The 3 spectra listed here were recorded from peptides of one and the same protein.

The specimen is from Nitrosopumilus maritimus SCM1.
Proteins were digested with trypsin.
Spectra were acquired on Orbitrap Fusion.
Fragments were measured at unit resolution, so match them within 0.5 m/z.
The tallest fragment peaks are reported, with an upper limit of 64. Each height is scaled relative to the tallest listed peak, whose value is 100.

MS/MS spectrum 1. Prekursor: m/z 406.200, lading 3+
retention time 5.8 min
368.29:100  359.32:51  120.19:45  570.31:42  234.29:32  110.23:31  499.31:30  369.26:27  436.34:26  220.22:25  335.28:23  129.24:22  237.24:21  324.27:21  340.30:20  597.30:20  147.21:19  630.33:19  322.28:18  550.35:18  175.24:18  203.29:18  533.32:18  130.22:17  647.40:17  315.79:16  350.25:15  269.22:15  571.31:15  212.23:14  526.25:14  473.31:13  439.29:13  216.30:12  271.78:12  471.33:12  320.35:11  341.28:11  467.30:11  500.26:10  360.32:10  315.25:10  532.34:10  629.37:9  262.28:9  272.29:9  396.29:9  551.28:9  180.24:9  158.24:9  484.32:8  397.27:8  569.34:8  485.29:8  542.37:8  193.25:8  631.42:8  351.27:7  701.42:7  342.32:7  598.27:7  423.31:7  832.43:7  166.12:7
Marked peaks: y1+ = 147.21; y2+ = 234.29; y3+ = 335.28; y4+ = 436.34; y5+ = 550.35; y6+ = 647.40; y6++ = 324.27; b3+ = 368.29; b4+ = 499.31; b5+ = 570.31; y7-NH3+ = 701.42; y8-NH3+ = 832.43; b3-H2O+ = 350.25; a2+ = 203.29; a3+ = 340.30; a4+ = 471.33; Imm-H = 110.23; b3+ isotope = 369.26; b4+ isotope = 500.26; y5+ isotope = 551.28; b5+ isotope = 571.31
Shortlist:
- MVHMAPNTTSK (confidence 99%)

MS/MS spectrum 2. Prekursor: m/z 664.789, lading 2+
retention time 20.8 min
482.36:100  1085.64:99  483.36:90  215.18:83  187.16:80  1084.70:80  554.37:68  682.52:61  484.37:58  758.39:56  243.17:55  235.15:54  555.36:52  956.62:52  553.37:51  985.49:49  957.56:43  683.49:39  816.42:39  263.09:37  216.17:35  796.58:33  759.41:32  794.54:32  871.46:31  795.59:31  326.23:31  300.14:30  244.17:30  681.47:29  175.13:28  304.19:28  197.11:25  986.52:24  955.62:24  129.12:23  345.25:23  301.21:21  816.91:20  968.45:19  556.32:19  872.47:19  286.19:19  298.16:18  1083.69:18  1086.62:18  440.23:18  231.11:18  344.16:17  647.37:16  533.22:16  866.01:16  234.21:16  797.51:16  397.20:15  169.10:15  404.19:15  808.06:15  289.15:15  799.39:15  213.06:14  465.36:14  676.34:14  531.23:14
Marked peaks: y2+ = 234.21; y3+ = 397.20; y6+ = 758.39; y7+ = 871.46; y8+ = 985.49; b2+ = 215.18; b3+ = 344.16; y1-H2O+ = 129.12; y8-NH3+ = 968.45; b2-H2O+ = 197.11; b3-H2O+ = 326.23; b4-H2O+ = 440.23; b5-H2O+ = 553.37; b7-H2O+ = 799.39; a2+ = 187.16; y6+ isotope = 759.41; y7+ isotope = 872.47; y8+ isotope = 986.52
Shortlist:
- (+42.01)-ATENLDMDYSK (confidence 99%)

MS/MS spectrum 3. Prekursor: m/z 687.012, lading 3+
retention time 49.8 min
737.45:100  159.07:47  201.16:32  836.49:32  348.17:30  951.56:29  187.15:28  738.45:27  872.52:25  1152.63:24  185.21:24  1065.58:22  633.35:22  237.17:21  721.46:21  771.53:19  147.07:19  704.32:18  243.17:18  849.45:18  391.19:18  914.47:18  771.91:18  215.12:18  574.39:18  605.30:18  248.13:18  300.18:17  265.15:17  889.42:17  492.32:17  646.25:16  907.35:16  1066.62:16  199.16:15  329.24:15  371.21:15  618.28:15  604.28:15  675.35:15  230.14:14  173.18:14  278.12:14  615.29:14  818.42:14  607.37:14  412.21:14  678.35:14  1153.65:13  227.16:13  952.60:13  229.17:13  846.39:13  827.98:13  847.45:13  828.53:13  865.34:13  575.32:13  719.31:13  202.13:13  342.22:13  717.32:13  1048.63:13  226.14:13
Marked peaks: y1+ = 147.07; y2+ = 248.13; y5+ = 574.39; y6+ = 737.45; y7+ = 836.49; y8+ = 951.56; y9+ = 1065.58; y10+ = 1152.63; b2+ = 265.15; b5+ = 607.37; b6+ = 721.46; y2-H2O+ = 230.14; y3-H2O+ = 329.24; b3-H2O+ = 348.17; b6-NH3+ = 704.32; a2+ = 237.17; Imm-W = 159.07; y6+ isotope = 738.45; y8+ isotope = 952.60; y9+ isotope = 1066.62; y10+ isotope = 1153.65
Shortlist:
- YTTIQNWSNDVYNLVTK (confidence 99%)

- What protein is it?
  FeS assembly protein SufB (Nmar_0495, A9A1A5).

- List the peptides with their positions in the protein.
  ATENLDMDYSK (2-12), YTTIQNWSNDVYNLVTK (259-275), MVHMAPNTTSK (332-342).

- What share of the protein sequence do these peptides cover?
  39 out of 466 residues (8%).